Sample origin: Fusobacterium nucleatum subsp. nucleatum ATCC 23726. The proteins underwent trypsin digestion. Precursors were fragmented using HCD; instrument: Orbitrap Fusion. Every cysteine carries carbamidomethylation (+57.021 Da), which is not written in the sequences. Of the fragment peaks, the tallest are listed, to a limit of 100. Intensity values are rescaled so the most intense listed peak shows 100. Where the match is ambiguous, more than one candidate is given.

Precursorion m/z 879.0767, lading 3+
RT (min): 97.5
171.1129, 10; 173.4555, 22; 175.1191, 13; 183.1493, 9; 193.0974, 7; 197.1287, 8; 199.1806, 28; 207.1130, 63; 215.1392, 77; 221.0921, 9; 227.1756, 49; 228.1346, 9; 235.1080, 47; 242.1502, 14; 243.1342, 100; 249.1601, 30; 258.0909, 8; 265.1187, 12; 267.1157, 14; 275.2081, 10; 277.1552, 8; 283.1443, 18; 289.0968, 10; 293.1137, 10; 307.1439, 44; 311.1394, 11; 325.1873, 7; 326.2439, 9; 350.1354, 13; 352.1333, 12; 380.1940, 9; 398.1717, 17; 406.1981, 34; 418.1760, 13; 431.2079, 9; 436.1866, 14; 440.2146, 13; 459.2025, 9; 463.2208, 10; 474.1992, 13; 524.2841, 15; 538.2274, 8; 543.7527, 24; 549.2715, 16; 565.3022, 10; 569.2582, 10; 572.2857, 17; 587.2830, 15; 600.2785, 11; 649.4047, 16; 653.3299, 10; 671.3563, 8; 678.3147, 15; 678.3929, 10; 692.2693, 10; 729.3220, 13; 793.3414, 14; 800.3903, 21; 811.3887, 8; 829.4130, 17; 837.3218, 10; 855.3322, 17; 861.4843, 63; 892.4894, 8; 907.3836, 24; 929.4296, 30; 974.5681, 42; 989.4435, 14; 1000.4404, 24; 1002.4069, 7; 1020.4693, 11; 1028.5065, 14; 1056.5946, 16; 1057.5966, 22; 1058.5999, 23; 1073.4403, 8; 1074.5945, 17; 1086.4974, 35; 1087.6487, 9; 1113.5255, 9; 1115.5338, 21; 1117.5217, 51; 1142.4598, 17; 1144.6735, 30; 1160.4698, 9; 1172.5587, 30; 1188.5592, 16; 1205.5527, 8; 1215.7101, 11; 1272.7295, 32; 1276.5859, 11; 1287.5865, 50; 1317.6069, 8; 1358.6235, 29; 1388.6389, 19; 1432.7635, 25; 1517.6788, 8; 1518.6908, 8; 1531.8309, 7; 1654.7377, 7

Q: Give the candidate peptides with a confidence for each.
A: LEYIGYELHEAEAPLNDELECK
ID confidence: confident

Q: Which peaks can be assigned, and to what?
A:
- b2, 243.1342
- a2, 215.1392
- y9, 1117.5217
- y2, 307.1439
- b3, 406.1981
- y7, 907.3836
- y12, 1388.6389
- y4, 549.2715
- y10, 1188.5592
- y5, 678.3147
- y3, 436.1866
- y6, 793.3414
- y3-H2O, 418.1760
- int(PLND), 440.2146
- int(GYE), 350.1354
- y8, 1020.4693
- int(PLNDE), 569.2582
- int(EYIG), 463.2208
- int(ELH), 380.1940
- y11, 1317.6069
- y13 isotope, 1518.6908
- y13, 1517.6788
- int(PLN), 325.1873
- y14, 1654.7377
Another precursor seems to contribute: ILVCGAGILPDNFIKK/2 at m/z 879.50, with b2 227.1756, y2 275.2081, b3 326.2439, y5 649.4047, b7 671.3563, y7 861.4843, y8 974.5681, y9 1087.6487, y10 1144.6735, y11 1215.7101, y12 1272.7295, y13 1432.7635, y14 1531.8309